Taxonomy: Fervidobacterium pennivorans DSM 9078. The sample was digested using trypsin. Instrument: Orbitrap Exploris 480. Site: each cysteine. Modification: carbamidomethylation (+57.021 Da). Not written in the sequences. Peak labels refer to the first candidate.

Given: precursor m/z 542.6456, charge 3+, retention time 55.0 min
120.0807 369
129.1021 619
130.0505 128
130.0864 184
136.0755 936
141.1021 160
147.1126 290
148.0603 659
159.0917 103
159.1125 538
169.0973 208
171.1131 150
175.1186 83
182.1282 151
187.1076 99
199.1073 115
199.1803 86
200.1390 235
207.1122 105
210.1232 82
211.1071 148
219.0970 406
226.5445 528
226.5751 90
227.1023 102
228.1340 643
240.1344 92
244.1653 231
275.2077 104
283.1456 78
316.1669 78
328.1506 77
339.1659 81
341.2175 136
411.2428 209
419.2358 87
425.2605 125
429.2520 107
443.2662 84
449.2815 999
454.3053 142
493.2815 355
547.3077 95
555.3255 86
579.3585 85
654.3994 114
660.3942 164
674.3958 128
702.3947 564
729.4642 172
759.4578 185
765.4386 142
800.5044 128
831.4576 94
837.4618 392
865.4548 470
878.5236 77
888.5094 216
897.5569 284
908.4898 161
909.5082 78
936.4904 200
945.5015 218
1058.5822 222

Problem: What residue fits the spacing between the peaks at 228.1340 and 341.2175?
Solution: Gap of 113.0835 observed, consistent with residue mass 113.0841 for leucine or isoleucine (L/I).

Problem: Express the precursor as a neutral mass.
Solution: 1624.915 Da, calculated as (m/z − 1.00728) × 3.

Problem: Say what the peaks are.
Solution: 147.11: y1, 275.21: y2, 831.46: y7, 945.50: y8, 1058.58: y9, 228.13: b2, 341.22: b3, 129.10: y1-H2O, 130.09: y1-NH3, 210.12: b2-H2O, 211.11: b2-NH3, 200.14: a2

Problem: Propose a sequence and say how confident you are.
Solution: VQINILNEQDAIKK - confident, 99%

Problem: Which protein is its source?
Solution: Domain HDIG-containing protein (Ferpe_1269, H9UCV6), residues 93 to 106.

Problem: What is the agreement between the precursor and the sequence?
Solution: Error +0.1 ppm vs. calculated m/z 542.6455.

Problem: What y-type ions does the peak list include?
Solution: y1, y2, y7, y8 and y9.

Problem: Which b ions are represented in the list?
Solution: b2 and b3.